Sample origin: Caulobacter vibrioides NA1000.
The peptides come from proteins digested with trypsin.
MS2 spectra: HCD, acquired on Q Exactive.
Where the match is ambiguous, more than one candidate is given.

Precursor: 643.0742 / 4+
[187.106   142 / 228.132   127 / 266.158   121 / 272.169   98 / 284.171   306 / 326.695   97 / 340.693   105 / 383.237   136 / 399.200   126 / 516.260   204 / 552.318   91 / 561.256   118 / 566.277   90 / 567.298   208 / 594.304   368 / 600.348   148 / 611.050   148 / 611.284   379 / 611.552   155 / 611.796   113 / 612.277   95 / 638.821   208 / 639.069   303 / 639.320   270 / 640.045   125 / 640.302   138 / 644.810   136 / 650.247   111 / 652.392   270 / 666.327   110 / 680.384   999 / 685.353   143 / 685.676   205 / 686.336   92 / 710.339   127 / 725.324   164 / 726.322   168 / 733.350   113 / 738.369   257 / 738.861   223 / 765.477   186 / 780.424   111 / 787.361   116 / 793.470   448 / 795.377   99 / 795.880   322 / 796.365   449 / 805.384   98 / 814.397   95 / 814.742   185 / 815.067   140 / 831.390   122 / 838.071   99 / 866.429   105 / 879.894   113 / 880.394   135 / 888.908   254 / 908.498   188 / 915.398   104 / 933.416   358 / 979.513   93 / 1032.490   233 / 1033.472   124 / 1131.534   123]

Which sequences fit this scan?
GAGGRPALLDADGSSIVVHANPDDHK
Probability: 0.99

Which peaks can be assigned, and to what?
266.158 y2-H2O; 284.171 y2; 340.693 b8^2+; 399.200 y3; 566.277 y10^2+; 567.298 b7; 611.284 y5; 638.821 p-NH3^4+; 639.069 p-NH3^4+ iso1; 639.320 p-NH3^4+ iso2; 652.392 a8; 666.327 y12^2+; 680.384 b8; 725.324 y6; 738.369 y14^2+; 765.477 a9; 787.361 y15-NH3^2+; 793.470 b9; 795.880 y15^2+; 796.365 y7; 814.397 y24^3+; 831.390 y16^2+; 879.894 y17-H2O^2+; 880.394 y17-NH3^2+; 888.908 y17^2+; 908.498 b10; 915.398 y8-H2O; 933.416 y8; 979.513 b11; 1032.490 y9; 1131.534 y10

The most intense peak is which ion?
The peak at m/z 680.384 is b8: the first 8 residues (GAGGRPAL), charge 1+.